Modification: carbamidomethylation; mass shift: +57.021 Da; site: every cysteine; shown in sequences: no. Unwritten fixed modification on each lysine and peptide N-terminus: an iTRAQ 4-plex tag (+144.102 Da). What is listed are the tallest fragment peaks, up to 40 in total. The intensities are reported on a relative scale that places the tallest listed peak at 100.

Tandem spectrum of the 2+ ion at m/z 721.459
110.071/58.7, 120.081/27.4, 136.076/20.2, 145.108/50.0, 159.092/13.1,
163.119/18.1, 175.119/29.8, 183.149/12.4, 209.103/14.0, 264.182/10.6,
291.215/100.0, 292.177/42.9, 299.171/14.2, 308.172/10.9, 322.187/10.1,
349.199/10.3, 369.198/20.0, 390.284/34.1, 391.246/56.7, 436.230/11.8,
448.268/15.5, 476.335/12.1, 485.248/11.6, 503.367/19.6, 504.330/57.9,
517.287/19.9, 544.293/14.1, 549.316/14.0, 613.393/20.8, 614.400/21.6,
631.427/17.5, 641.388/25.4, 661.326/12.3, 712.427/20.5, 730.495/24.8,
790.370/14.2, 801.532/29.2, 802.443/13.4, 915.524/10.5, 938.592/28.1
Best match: FVLHAVQLVK
Match confidence: near certain
Modified residues: only the fixed ones
Matched intensity: 74%
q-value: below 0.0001
Protein match: Tripeptidyl-peptidase 2 (Tpp2, Q64514)
Observed mass: 1440.903 Da
Order not fixed by the main ion series: none
Peak annotations: 110.071: immonium H, 120.081: immonium F, 145.108: intact tag, 209.103: int HA, 264.182: a1, 291.215: y1, 292.177: b1, 299.171: int AVQ, 308.172: int HAV, 322.187: int LHA, 390.284: y2, 391.246: b2, 436.230: int HAVQ, 476.335: a3, 503.367: y3, 504.330: b3, 613.393: a4, 614.400: y4-NH3, 631.427: y4, 641.388: b4, 712.427: b5, 730.495: y5, 801.532: y6, 938.592: y7

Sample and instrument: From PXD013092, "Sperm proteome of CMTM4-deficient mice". Species of origin: Mus musculus. Experimental condition: material: sperm; itraq mix: Cmtm4 knockout and wild type. enzyme=trypsin. Mass spectrometer: Q Exactive.